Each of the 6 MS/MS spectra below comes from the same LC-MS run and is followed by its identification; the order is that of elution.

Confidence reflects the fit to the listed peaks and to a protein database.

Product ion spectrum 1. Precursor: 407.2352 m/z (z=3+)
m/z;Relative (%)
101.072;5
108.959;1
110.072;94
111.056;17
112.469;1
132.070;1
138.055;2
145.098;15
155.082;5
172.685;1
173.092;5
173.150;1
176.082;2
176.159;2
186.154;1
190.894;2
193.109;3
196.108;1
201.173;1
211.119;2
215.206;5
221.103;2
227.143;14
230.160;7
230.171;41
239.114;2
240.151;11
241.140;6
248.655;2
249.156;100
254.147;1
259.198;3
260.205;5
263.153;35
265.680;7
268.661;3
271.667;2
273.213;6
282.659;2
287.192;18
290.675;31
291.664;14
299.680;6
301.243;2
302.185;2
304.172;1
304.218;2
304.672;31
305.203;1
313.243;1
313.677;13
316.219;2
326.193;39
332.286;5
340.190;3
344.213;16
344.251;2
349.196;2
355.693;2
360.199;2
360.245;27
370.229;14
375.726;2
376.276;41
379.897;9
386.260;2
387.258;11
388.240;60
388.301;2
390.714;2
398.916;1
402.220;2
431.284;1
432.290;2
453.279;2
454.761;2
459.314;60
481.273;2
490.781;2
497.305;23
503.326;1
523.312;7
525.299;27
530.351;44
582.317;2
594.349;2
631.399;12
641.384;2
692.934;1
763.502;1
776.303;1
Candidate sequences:
* [TMT6plex]-GTHTAM[Oxidation]K[TMT6plex]	0.99
Annotation:
| m/z | ion |
|---|---|
| 110.072 | imm. H |
| 145.098 | int(TA-CO) |
| 155.082 | int(TA-H2O) |
| 173.092 | int(TA) |
| 211.119 | int(TH-CO) |
| 221.103 | int(TH-H2O) |
| 230.171 | intact tag |
| 239.114 | int(TH) |
| 254.147 | b3-H2O++ |
| 259.198 | a1 |
| 263.153 | b3++ |
| 287.192 | b1 |
| 304.672 | b4-H2O++ |
| 313.677 | b4++ |
| 340.190 | b5-H2O++ |
| 349.196 | b5++ |
| 360.245 | a2 |
| 370.229 | b2-H2O |
| 376.276 | y1 |
| 388.240 | b2 |
| 459.314 | y2-CH4SO |
| 497.305 | a3 |
| 523.312 | y2 |
| 525.299 | b3 |
| 530.351 | y3-CH4SO |
| 594.349 | y3 |
| 631.399 | y4-CH4SO |

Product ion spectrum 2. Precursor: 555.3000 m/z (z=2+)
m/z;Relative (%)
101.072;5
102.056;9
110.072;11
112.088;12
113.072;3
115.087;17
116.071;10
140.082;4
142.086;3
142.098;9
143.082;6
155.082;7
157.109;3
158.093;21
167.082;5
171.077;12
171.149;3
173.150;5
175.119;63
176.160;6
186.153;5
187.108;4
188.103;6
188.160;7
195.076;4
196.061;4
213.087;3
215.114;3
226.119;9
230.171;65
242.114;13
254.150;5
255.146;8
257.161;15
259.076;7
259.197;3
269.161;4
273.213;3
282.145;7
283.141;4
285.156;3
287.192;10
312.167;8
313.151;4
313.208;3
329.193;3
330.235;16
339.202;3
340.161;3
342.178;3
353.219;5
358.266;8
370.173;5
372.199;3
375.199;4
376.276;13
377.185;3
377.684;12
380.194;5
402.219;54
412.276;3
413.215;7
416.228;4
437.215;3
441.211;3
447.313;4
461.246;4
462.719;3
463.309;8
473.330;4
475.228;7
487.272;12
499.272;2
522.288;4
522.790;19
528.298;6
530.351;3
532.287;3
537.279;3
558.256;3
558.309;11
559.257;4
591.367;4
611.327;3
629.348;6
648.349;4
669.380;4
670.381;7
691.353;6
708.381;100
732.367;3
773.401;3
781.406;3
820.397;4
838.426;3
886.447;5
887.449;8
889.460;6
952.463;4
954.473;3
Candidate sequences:
* [TMT6plex]-GDPGPQGPR	0.99
Annotation:
| m/z | ion |
|---|---|
| 101.072 | imm. Q |
| 112.088 | imm. R-NH3 |
| 157.109 | y1-H2O |
| 158.093 | y1-NH3 |
| 175.119 | y1 |
| 230.171 | intact tag |
| 255.146 | y2-NH3 |
| 259.197 | a1 |
| 283.141 | int(GPQ) |
| 287.192 | b1 |
| 312.167 | y3-NH3 |
| 329.193 | y3 |
| 340.161 | int(GPQG) |
| 380.194 | int(PGPQ) |
| 402.219 | b2 |
| 437.215 | int(PGPQG) |
| 499.272 | b3 |
| 537.279 | y5-NH3 |
| 611.327 | y6 |
| 691.353 | y7-NH3 |
| 708.381 | y7 |
| 781.406 | b6 |
| 838.426 | b7 |

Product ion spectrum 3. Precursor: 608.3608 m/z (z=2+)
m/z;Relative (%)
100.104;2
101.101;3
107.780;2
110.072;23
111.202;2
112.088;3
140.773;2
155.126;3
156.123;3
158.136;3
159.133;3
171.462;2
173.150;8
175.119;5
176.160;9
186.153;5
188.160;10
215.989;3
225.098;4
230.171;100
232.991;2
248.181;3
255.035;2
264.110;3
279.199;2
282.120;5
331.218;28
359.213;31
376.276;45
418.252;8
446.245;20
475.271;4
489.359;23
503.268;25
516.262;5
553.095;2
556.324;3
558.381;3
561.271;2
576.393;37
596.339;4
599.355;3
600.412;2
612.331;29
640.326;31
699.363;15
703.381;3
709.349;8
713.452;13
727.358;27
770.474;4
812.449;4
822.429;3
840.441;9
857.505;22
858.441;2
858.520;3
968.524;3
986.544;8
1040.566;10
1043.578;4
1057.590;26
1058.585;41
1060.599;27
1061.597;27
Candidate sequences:
* [TMT6plex]-ESGHSLK[TMT6plex]	0.99
Annotation:
| m/z | ion |
|---|---|
| 110.072 | imm. H |
| 225.098 | int(HS) |
| 230.171 | intact tag |
| 264.110 | int(SGH-H2O) |
| 282.120 | int(SGH) |
| 331.218 | a1 |
| 359.213 | b1 |
| 376.276 | y1 |
| 418.252 | a2 |
| 446.245 | b2 |
| 475.271 | a3 |
| 489.359 | y2 |
| 503.268 | b3 |
| 558.381 | y3-H2O |
| 576.393 | y3 |
| 599.355 | precursor-H2O++ |
| 612.331 | a4 |
| 640.326 | b4 |
| 699.363 | a5 |
| 709.349 | b5-H2O |
| 713.452 | y4 |
| 727.358 | b5 |
| 770.474 | y5 |
| 812.449 | a6 |
| 822.429 | b6-H2O |
| 840.441 | b6 |
| 857.505 | y6 |

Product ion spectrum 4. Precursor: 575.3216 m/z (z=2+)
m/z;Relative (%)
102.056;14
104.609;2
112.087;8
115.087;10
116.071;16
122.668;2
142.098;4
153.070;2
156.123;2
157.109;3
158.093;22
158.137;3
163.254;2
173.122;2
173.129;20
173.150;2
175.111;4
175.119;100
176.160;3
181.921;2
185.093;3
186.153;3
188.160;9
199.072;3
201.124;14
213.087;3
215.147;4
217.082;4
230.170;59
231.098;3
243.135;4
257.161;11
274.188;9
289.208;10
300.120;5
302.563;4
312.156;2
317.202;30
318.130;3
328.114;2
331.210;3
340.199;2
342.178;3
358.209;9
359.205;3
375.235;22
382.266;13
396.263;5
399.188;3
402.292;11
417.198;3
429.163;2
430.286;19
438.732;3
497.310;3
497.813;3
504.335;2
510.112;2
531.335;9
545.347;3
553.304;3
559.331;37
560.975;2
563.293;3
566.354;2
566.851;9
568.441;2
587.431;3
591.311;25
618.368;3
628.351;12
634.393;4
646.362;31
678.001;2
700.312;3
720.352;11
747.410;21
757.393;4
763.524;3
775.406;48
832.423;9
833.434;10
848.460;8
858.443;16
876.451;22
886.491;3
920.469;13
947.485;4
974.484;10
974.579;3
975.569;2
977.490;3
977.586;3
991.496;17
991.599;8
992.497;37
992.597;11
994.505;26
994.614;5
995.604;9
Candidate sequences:
* [TMT6plex]-SIESETVR	0.99
Annotation:
| m/z | ion |
|---|---|
| 102.056 | imm. E |
| 112.087 | imm. R-NH3 |
| 157.109 | y1-H2O |
| 158.093 | y1-NH3 |
| 173.129 | int(TV-CO) |
| 175.119 | y1 |
| 199.072 | int(ES-H2O) |
| 201.124 | int(TV) |
| 213.087 | int(ET-H2O) |
| 217.082 | int(ES) |
| 230.170 | intact tag |
| 231.098 | int(ET) |
| 243.135 | int(IE) |
| 257.161 | y2-NH3 |
| 274.188 | y2 |
| 289.208 | a1 |
| 300.120 | int(SET-H2O) |
| 317.202 | b1 |
| 318.130 | int(SET) |
| 358.209 | y3-NH3 |
| 375.235 | y3 |
| 402.292 | a2 |
| 417.198 | int(SETV) |
| 430.286 | b2 |
| 531.335 | a3 |
| 559.331 | b3 |
| 591.311 | y5 |
| 618.368 | a4 |
| 628.351 | b4-H2O |
| 646.362 | b4 |
| 720.352 | y6 |
| 747.410 | a5 |
| 757.393 | b5-H2O |
| 775.406 | b5 |
| 833.434 | y7 |
| 848.460 | a6 |
| 858.443 | b6-H2O |
| 876.451 | b6 |

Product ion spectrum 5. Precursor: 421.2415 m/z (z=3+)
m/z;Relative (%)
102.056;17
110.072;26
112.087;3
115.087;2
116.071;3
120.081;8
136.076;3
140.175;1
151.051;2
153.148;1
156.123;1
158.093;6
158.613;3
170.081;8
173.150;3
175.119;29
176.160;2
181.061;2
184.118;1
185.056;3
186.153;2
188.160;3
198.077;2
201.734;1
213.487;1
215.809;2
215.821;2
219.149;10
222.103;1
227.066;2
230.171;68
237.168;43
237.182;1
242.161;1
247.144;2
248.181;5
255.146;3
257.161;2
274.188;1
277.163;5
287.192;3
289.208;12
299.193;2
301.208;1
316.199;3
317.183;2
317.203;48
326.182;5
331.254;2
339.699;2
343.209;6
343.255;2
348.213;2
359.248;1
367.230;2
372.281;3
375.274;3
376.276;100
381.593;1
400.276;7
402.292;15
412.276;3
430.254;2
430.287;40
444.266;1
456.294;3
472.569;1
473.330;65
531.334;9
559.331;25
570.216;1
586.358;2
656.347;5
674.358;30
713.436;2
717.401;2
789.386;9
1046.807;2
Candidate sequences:
* [TMT6plex]-SLEDDPK[TMT6plex]	0.99
Annotation:
| m/z | ion |
|---|---|
| 102.056 | imm. E |
| 230.171 | intact tag |
| 237.168 | y2++ |
| 289.208 | a1 |
| 317.203 | b1 |
| 359.248 | y1-NH3 |
| 376.276 | y1 |
| 402.292 | a2 |
| 412.276 | b2-H2O |
| 430.287 | b2 |
| 473.330 | y2 |
| 531.334 | a3 |
| 559.331 | b3 |
| 656.347 | b4-H2O |
| 674.358 | b4 |
| 789.386 | b5 |

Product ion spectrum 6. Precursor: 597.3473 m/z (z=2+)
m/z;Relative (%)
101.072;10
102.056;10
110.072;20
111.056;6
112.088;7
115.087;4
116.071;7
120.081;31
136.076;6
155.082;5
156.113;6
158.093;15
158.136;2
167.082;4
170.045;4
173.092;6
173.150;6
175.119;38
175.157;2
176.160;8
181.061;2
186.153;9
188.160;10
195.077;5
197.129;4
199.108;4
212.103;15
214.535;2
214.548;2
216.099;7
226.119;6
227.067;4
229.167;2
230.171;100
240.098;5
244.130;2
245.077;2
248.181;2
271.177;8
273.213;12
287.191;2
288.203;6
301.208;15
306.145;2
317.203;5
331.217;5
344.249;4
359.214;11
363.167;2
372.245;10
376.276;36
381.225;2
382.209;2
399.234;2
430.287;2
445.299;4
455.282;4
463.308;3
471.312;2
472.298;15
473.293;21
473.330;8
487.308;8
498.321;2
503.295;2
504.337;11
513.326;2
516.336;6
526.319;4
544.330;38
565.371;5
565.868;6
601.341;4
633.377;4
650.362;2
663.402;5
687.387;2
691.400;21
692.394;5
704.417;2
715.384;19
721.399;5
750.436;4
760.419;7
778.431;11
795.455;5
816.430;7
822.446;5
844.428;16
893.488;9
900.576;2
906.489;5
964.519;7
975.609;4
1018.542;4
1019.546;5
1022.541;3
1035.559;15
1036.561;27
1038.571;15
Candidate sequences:
* [TMT6plex]-AATAFSQLR	0.99
Annotation:
| m/z | ion |
|---|---|
| 101.072 | imm. Q |
| 112.088 | imm. R-NH3 |
| 120.081 | imm. F |
| 158.093 | y1-NH3 |
| 175.119 | y1 |
| 226.119 | int(ATA-H2O) |
| 230.171 | intact tag |
| 244.130 | int(ATA) |
| 271.177 | y2-NH3 |
| 273.213 | a1 |
| 288.203 | y2 |
| 301.208 | b1 |
| 306.145 | int(AFS) |
| 344.249 | a2 |
| 363.167 | int(FSQ) |
| 372.245 | b2 |
| 399.234 | y3-NH3 |
| 445.299 | a3 |
| 455.282 | b3-H2O |
| 473.293 | b3 |
| 503.295 | y4 |
| 516.336 | a4 |
| 526.319 | b4-H2O |
| 544.330 | b4 |
| 650.362 | y5 |
| 663.402 | a5 |
| 691.400 | b5 |
| 721.399 | y6 |
| 750.436 | a6 |
| 760.419 | b6-H2O |
| 778.431 | b6 |
| 822.446 | y7 |
| 893.488 | y8 |
| 906.489 | b7 |

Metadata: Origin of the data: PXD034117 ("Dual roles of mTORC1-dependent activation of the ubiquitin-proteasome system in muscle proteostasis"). Sample organism: Mus musculus. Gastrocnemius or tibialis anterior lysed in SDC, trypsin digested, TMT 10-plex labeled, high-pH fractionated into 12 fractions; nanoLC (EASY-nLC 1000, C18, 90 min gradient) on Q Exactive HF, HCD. Digestion protease: trypsin. Instrument = Q Exactive HF.